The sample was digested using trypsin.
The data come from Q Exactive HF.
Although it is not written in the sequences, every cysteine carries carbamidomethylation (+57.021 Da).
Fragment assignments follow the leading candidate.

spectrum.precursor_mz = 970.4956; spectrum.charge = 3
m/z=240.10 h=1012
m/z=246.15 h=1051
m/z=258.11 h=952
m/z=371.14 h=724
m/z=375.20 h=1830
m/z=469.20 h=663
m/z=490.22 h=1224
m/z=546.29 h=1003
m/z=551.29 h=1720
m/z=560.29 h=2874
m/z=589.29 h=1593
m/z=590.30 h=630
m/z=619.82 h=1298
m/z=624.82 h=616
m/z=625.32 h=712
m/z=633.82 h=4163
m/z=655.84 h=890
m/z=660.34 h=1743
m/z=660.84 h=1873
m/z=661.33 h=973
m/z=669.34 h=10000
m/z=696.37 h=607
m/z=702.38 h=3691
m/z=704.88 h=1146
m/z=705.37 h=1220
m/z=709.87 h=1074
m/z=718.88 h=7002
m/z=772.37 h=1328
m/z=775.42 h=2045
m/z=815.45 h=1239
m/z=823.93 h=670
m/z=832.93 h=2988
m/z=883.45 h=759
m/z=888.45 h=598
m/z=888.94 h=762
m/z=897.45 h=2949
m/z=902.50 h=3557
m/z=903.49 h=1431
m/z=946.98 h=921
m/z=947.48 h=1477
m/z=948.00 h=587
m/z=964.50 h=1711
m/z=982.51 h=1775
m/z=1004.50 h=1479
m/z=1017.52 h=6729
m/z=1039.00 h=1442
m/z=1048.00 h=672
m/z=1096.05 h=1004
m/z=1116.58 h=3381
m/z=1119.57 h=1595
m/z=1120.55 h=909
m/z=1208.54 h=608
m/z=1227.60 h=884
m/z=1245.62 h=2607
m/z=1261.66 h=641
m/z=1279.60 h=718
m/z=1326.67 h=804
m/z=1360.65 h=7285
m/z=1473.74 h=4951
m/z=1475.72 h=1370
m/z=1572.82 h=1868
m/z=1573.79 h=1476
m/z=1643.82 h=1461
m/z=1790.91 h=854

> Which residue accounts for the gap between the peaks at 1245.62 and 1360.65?
Observed difference: 115.03. Matching residue: aspartate (D). Residue mass: 115.03.

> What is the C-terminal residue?
Residue: arginine (R).

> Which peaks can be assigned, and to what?
246.15  y2
375.20  y3
490.22  y4
589.29  y5
702.38  y6
815.45  y7
902.50  y8
1017.52  y9
1116.58  y10
1245.62  y11
1360.65  y12
1473.74  y13
1572.82  y14
1643.82  y15
1790.91  y16
964.50  y17^2
1326.67  y23^2
258.11  b2
772.37  b6
982.51  b8
1119.57  b9
560.29  b9^2
633.82  b10^2
669.34  b11^2
718.88  b12^2
775.42  b13^2
832.93  b14^2
897.45  b15^2
946.98  b16^2
1004.50  b17^2
1048.00  b18^2
1227.60  y11-18
240.10  b2-18
371.14  b3-18
551.29  b9-18^2
624.82  b10-18^2
625.32  b10-17^2
660.34  b11-18^2
660.84  b11-17^2
709.87  b12-18^2
823.93  b14-18^2
888.45  b15-18^2
888.94  b15-17^2
1039.00  b18-18^2
1096.05  b19-17^2
947.48  b16^2+i

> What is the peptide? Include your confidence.
EQMVQRPLHFAVIDEVDSILVDEAR, confident